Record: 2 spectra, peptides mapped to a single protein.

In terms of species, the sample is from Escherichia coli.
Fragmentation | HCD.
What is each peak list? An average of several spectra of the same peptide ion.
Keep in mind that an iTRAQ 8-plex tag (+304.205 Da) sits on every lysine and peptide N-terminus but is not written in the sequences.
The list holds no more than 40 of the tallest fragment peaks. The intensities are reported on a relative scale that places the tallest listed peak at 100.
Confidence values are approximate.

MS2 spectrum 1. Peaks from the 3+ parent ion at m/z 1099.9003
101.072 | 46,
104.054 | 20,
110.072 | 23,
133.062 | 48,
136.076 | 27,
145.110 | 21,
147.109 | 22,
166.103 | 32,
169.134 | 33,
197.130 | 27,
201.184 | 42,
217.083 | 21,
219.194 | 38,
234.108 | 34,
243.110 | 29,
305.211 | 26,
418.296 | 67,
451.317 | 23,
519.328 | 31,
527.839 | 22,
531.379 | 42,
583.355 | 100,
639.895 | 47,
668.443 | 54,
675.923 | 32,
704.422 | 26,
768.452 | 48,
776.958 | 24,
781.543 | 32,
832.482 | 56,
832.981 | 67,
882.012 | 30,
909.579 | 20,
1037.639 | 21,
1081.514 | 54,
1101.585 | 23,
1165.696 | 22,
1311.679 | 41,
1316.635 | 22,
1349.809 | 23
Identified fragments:
101.072  imm Q
110.072  imm H
133.062  y1
217.083  y2-17
234.108  y2
243.110  int NQ
305.211  tag ion
418.296  b1
519.328  b6(2+)
531.379  b2
583.355  b7(2+)
639.895  b8(2+)
668.443  b3
768.452  b11(2+)
781.543  b4
832.482  b12(2+)
832.981  b12(2+) iso1
882.012  b13(2+)
909.579  b5
1037.639  b6
1165.696  b7
1349.809  b9
Top hit: ILHIQQQLAGEQVALSDEVNQSEQTTN (near certain)

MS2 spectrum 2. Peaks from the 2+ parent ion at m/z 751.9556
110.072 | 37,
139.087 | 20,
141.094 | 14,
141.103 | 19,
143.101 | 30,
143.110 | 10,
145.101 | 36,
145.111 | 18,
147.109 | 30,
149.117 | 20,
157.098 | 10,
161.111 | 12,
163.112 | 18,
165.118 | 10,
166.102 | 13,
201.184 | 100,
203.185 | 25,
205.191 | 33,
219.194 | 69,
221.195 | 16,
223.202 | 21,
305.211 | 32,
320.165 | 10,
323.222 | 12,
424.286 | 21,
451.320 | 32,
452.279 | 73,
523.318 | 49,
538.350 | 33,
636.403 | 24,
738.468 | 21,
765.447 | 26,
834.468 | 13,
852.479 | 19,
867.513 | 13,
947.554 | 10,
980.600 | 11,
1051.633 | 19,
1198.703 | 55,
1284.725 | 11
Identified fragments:
305.211  tag ion
424.286  a1
451.320  y1
452.279  b1
523.318  b2
538.350  y2
636.403  b3
738.468  y4
765.447  b4
834.468  b5-18
852.479  b5
867.513  y5
947.554  b6-18
980.600  y6
1051.633  y7
Top hit: FALESISK (near certain)

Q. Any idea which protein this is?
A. Glutaminase 1 (glsA1, P77454).

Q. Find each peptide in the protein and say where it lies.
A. FALESISK (62-69), ILHIQQQLAGEQVALSDEVNQSEQTTN (139-165).

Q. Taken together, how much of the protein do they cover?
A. The sequence coverage is 35 of 310 residues, equal to 11%.